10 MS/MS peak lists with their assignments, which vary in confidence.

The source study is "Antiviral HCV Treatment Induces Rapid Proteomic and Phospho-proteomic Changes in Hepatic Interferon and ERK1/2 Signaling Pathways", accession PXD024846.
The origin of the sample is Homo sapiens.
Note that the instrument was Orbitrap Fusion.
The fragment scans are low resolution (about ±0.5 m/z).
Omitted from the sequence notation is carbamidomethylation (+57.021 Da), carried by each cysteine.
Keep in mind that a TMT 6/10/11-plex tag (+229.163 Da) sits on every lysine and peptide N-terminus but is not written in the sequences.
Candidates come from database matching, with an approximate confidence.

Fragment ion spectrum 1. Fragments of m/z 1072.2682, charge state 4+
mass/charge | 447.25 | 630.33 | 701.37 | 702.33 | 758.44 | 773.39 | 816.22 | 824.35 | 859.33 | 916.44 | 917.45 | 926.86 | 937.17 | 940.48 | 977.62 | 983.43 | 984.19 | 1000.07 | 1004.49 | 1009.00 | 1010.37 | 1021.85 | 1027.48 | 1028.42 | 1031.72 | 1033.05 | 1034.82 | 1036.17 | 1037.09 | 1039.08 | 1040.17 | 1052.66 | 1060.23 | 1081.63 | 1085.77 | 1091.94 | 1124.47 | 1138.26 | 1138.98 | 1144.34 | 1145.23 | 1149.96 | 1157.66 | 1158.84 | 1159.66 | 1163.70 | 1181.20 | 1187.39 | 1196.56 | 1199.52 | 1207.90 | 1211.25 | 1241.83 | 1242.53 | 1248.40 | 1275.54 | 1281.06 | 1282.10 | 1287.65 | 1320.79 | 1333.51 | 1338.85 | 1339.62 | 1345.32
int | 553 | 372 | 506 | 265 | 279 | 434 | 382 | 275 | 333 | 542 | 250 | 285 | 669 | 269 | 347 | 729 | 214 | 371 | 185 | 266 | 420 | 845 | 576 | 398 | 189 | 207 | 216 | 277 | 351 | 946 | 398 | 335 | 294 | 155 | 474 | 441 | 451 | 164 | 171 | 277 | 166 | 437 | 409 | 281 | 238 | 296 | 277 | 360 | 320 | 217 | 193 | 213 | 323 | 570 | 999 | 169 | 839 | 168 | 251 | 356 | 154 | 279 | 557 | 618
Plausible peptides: unassigned
Observed mass: 4285.044 Da

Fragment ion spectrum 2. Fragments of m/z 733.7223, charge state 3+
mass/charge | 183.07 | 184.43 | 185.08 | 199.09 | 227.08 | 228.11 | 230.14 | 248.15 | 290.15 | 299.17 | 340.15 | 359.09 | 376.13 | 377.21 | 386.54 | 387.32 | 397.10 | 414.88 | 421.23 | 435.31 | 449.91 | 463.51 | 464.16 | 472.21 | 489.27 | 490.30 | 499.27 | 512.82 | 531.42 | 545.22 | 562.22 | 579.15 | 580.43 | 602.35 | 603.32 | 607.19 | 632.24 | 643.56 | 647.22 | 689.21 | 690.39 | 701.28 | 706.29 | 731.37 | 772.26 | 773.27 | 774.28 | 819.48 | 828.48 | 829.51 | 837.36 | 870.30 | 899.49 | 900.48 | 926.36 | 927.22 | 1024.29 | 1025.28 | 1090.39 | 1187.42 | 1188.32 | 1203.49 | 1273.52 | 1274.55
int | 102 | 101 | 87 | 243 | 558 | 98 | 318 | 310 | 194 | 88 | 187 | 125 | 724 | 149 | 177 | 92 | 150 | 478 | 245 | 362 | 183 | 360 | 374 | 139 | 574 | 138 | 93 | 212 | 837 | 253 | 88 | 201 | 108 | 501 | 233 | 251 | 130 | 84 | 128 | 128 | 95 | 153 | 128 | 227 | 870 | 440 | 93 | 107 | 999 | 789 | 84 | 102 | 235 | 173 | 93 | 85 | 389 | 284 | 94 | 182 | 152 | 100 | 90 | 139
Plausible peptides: {"ELCGT(ph)PGYLAPEILK": "very strong"}
Modifications: phosphorylation on T5
Explained intensity: 54%
Observed mass: 2198.145 Da
Peak labels:
- 359.09: b1
- 376.13: y1
- 377.21: y1 13C
- 414.88: y5++
- 464.16: b7-H3PO4++
- 472.21: b2
- 489.27: y2
- 490.30: y2 13C
- 512.82: b7++
- 545.22: b8-H3PO4++
- 602.35: y3
- 603.32: y3 13C
- 632.24: b3
- 689.21: b4
- 701.28: precursor-H3PO4+++
- 731.37: y4
- 772.26: b5-H3PO4
- 773.27: b5-H3PO4 13C
- 828.48: y5
- 870.30: b5
- 899.49: y6
- 900.48: y6 13C
- 926.36: b7-H3PO4
- 1024.29: b7
- 1025.28: b7 13C
- 1187.42: b8
- 1188.32: b8 13C
- 1273.52: b10-H3PO4

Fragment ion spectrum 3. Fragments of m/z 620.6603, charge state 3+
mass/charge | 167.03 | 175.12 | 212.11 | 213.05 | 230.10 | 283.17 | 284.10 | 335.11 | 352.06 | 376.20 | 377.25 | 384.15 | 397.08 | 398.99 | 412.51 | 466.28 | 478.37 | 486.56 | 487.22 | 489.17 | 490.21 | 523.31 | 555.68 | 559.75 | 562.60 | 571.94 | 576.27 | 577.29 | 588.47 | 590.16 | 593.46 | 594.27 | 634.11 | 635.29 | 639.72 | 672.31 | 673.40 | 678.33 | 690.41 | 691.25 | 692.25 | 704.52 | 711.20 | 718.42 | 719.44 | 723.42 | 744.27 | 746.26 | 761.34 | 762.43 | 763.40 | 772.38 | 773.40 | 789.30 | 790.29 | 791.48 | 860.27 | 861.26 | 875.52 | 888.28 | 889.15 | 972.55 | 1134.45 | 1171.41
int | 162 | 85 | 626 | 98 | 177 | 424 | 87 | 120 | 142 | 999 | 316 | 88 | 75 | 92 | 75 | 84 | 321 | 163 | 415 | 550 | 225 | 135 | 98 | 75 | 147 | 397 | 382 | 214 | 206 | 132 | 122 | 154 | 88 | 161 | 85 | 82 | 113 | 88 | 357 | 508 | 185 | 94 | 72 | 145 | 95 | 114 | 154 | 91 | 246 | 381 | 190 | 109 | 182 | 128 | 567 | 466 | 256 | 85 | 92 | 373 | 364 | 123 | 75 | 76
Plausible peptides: {"S(ph)TSFGVPNANSIK": "weak", "STS(ph)FGVPNANSIK": "weak", "ST(ph)SFGVPNANSIK": "very weak"}
Observed mass: 1858.959 Da
Peak labels under the best match:
- 376.20: y1
- 377.25: y1 13C
- 397.08: b1
- 486.56: y7++
- 489.17: y2
- 490.21: y2 13C
- 555.68: y9-H2O++
- 576.27: y3
- 672.31: y4-H2O
- 690.41: y4
- 691.25: b5-H3PO4
- 692.25: b5-H3PO4 13C
- 723.42: y12-H2O++
- 761.34: y5
- 789.30: b5
- 790.29: b6-H3PO4
- 875.52: y6
- 888.28: b6
- 972.55: y7

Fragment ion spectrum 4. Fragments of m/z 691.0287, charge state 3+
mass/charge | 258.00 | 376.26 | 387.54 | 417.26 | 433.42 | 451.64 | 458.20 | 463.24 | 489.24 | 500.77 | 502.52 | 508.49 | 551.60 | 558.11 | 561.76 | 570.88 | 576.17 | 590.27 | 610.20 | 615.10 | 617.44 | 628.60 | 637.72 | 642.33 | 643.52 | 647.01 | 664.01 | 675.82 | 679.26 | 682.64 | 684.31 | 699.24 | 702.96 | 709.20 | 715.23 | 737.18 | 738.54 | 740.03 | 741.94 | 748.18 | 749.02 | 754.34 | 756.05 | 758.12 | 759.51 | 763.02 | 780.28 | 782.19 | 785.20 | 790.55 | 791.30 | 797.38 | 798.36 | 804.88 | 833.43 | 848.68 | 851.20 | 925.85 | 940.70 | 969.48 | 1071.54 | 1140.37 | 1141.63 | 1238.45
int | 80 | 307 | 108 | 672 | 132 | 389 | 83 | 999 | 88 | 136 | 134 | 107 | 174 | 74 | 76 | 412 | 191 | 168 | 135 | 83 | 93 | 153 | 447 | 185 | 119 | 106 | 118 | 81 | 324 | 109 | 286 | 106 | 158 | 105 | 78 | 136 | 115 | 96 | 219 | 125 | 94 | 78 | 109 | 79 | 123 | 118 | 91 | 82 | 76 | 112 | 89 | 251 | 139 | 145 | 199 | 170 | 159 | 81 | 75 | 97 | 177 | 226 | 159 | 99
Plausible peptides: {"DLLLLCNS(ph)PCISK": "very strong"}
Modifications: phosphorylation on S8
Explained intensity: 51%
Observed mass: 2070.064 Da
Peak labels:
- 376.26: y1
- 417.26: y5++
- 451.64: y6-H3PO4++
- 458.20: b2
- 463.24: y2
- 500.77: y6++
- 570.88: b8-H3PO4++
- 576.17: y3
- 637.72: y8++
- 684.31: b4
- 699.24: b10-H3PO4++
- 748.18: b10++
- 756.05: b11-H3PO4++
- 758.12: y11-H3PO4++
- 797.38: b5
- 798.36: b5 13C
- 804.88: b11++
- 833.43: y5
- 848.68: b12++
- 1071.54: b7
- 1238.45: b8

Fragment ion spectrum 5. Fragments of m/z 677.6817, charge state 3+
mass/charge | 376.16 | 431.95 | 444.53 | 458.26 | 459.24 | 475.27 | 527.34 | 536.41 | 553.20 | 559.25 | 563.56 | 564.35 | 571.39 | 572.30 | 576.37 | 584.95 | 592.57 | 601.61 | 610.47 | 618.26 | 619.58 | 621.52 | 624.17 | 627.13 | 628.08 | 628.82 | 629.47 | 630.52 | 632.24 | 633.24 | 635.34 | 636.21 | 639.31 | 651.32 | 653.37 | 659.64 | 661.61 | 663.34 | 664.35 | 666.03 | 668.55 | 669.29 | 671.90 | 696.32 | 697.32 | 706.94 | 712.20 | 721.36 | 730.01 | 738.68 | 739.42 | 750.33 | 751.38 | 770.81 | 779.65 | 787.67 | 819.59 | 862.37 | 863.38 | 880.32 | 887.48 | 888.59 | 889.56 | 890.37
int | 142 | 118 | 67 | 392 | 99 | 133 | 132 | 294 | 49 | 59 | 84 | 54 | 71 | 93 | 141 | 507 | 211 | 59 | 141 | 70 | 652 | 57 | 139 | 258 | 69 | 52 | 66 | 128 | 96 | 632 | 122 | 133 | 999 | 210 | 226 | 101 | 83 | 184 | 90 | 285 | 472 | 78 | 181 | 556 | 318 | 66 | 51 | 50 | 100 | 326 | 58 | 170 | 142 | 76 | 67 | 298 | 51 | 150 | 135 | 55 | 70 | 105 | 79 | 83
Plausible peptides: {"IDTHPS(ph)PSHSSTVK": "moderate", "IDTHPSPS(ph)HSSTVK": "very weak"}
Observed mass: 2030.023 Da
Peak labels under the best match:
- 376.16: y1
- 458.26: b2
- 459.24: b2 13C
- 475.27: y2
- 536.41: y8++
- 559.25: b3
- 576.37: y3
- 619.58: y9++ or y10-H3PO4++
- 632.24: b9-H2O++
- 663.34: y4
- 664.35: y4 13C
- 668.55: y10++
- 671.90: precursor-H2O+++
- 696.32: b4
- 697.32: b4 13C
- 730.01: b12-H3PO4++
- 750.33: y5
- 787.67: y12++
- 862.37: b6-H3PO4
- 887.48: y6

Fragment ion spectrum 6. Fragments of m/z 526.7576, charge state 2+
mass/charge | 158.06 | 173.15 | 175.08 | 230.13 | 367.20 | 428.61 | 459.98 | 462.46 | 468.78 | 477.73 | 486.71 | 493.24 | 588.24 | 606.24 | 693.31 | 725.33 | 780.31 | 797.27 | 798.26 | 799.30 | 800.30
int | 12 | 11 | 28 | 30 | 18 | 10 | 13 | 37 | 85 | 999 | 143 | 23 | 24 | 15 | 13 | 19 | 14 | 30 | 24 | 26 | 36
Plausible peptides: {"HGS(ph)LSSR": "strong"}
Modifications: phosphorylation on S3
Explained intensity: 72%
Observed mass: 1051.501 Da
Peak labels:
- 175.08: y1
- 462.46: y4
- 477.73: precursor-H3PO4++
- 493.24: b3-H3PO4
- 588.24: y6-H3PO4
- 606.24: b4-H3PO4
- 693.31: b5-H3PO4
- 780.31: b6-H3PO4

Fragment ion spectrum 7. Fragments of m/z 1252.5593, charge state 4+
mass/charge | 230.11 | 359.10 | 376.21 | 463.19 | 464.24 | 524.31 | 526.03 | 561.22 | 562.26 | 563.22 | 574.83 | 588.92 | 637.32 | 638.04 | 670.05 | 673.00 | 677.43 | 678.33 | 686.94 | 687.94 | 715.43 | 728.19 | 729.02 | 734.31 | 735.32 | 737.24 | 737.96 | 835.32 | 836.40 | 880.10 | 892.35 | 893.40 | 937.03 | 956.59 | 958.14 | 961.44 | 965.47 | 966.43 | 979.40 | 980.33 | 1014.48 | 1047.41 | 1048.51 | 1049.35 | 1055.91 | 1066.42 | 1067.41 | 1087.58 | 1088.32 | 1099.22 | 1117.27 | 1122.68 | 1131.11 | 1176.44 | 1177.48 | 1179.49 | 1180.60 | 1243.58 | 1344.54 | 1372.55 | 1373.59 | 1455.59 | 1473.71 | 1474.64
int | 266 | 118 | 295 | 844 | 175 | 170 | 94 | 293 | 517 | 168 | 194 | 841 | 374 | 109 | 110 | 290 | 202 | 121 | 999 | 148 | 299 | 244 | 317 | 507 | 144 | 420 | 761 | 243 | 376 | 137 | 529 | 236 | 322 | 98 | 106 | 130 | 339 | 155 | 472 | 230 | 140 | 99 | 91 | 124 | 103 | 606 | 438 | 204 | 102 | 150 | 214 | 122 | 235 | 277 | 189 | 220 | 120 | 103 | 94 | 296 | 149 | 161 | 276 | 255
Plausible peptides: {"ESDKEEPVTPTSGGGPM(ox)SPQDDEAEEES(ph)DNELSSGTGDVSK": "weak", "ESDKEEPVTPTSGGGPM(ox)S(ph)PQDDEAEEESDNELSSGTGDVSK": "weak"}
Observed mass: 5006.208 Da
Peak labels under the best match:
- 359.10: b1
- 376.21: y1
- 463.19: y2
- 464.24: y2 13C
- 524.31: b5++
- 561.22: b3
- 562.26: y3
- 563.22: y3 13C
- 588.92: b6++
- 637.32: b7++
- 677.43: y4
- 686.94: b8++
- 734.31: y5
- 735.32: y5 13C
- 737.24: b9++
- 835.32: y6
- 836.40: b11++
- 880.10: b12++
- 892.35: y7
- 893.40: y7 13C
- 937.03: b14++
- 961.44: y8-H2O
- 965.47: b15++
- 979.40: y8
- 980.33: y8 13C
- 1047.41: b5
- 1066.42: y9
- 1067.41: y9 13C
- 1087.58: b17++
- 1131.11: b18++
- 1176.44: b6
- 1177.48: b6 13C
- 1179.49: y10
- 1180.60: y10 13C
- 1243.58: b20++
- 1372.55: b8
- 1373.59: b8 13C
- 1455.59: b9-H2O
- 1473.71: b9
- 1474.64: b9 13C

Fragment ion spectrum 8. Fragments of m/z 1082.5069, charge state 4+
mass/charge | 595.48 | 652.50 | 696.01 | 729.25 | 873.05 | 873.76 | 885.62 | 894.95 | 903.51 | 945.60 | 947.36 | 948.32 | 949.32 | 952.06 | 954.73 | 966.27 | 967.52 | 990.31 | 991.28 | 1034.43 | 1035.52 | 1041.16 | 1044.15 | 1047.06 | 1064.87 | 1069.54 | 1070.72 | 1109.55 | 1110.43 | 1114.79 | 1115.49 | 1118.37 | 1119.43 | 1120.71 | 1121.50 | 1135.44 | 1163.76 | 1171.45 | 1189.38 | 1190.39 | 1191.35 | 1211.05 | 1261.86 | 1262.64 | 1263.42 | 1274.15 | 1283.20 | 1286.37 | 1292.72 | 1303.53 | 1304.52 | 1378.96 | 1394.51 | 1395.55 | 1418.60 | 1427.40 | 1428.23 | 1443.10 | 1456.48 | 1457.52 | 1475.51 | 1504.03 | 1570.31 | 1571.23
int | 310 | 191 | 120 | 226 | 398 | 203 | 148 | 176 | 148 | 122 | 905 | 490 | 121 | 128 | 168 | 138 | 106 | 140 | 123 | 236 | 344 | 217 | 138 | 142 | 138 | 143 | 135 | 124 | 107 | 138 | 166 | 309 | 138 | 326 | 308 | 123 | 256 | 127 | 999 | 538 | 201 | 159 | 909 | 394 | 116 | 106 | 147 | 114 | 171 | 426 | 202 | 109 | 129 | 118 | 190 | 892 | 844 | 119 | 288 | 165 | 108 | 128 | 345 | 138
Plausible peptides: not identified
Observed mass: 4325.998 Da

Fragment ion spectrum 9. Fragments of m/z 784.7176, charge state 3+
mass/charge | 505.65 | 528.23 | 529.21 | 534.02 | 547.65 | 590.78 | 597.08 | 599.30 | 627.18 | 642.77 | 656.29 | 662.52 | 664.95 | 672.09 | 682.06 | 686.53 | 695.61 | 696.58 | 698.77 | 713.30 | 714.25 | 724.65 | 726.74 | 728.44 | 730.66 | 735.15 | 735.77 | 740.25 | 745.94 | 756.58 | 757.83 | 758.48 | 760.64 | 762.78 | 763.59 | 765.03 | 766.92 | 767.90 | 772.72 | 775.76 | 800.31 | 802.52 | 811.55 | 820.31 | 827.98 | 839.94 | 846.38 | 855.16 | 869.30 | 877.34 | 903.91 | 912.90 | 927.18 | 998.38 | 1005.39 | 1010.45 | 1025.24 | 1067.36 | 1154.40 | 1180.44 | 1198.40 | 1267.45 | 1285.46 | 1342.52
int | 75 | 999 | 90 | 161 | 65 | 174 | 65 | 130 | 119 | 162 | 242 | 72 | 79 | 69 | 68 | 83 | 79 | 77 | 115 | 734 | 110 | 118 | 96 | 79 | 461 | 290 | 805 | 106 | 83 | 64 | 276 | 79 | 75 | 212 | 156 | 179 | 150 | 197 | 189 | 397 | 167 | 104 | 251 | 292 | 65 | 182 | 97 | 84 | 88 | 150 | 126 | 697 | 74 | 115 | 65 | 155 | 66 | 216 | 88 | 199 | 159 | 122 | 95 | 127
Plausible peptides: {"SSIDS(ph)QASLSGPLSGGAPGAGAR": "weak", "SS(ph)IDSQASLSGPLSGGAPGAGAR": "weak", "S(ph)SIDSQASLSGPLSGGAPGAGAR": "very weak"}
Observed mass: 2351.131 Da
Peak labels under the best match:
- 505.65: y12++
- 528.23: y6
- 529.21: y6 13C
- 599.30: y7
- 656.29: y8
- 713.30: y9
- 714.25: y9 13C
- 767.90: b13-H2O++
- 800.31: y10
- 820.31: b14++
- 839.94: b15-H2O++
- 877.34: b16++
- 903.91: b17-H2O++
- 912.90: b17++
- 998.38: b7
- 1005.39: b21-H3PO4++
- 1010.45: y12
- 1067.36: b8-H2O or y13
- 1154.40: y14
- 1180.44: b9-H2O
- 1198.40: b9
- 1285.46: b10
- 1342.52: b11

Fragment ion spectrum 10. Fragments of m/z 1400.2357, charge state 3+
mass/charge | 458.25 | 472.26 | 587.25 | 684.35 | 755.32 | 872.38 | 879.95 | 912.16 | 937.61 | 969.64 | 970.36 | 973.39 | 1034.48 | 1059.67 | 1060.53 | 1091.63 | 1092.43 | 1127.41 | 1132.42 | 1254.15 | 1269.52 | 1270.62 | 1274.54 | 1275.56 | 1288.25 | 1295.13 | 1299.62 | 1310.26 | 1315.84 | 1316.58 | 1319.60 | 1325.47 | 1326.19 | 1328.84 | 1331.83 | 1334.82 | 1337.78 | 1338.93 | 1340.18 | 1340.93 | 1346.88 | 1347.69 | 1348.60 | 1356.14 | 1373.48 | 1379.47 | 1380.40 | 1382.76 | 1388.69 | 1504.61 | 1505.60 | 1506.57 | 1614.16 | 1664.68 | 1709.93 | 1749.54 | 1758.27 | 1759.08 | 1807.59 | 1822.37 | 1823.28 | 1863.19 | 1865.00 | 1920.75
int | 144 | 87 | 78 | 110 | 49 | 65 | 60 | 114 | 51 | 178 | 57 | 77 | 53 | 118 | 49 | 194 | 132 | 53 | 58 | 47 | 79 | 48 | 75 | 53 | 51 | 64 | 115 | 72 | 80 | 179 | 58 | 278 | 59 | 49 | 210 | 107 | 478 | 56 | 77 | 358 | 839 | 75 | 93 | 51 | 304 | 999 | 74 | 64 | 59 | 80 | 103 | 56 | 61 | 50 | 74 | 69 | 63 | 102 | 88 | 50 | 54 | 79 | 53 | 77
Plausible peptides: {"IDEPSTPYHSM(ox)M(ox)GDDEDACS(ph)DTEATEAM(ox)APDILAR": "moderate", "IDEPSTPYHSM(ox)M(ox)GDDEDACSDT(ph)EATEAM(ox)APDILAR": "very weak", "IDEPSTPYHS(ph)M(ox)M(ox)GDDEDACSDTEATEAM(ox)APDILAR": "very weak"}
Observed mass: 4197.685 Da
Peak labels under the best match:
- 458.25: b2
- 472.26: y4
- 684.35: y6 or b4
- 755.32: y7
- 872.38: b6
- 912.16: b14++
- 969.64: b15++ or b7
- 973.39: y9
- 1091.63: b17++
- 1127.41: b18++
- 1132.42: b8
- 1269.52: b9
- 1270.62: b9 13C
- 1274.54: y12
- 1275.56: y12 13C
- 1299.62: y24-H3PO4++
- 1348.60: y24++
- 1373.48: y25-H3PO4++
- 1504.61: y14
- 1822.37: y33-H3PO4++